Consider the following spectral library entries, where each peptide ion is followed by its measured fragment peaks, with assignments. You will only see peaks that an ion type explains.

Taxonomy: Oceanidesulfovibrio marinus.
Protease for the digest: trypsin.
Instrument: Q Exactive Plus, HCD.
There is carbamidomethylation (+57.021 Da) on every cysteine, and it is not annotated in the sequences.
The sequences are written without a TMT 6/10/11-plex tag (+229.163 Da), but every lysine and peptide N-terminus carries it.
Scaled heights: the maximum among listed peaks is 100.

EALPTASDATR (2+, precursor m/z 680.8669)
175.119/50 [y(1)]
230.170/49 [intact tag]
331.217/24 [a(1)]
347.203/100 [y(3)]
359.212/44 [b(1)]
430.249/63 [b(2)]
515.337/21 [a(3)]
543.333/91 [b(3)]
671.865/26 [precursor-H2O^2+]
818.399/63 [y(8)]
1002.519/22 [y(10)]
1014.528/38 [b(8)]
Assignment confidence: almost certain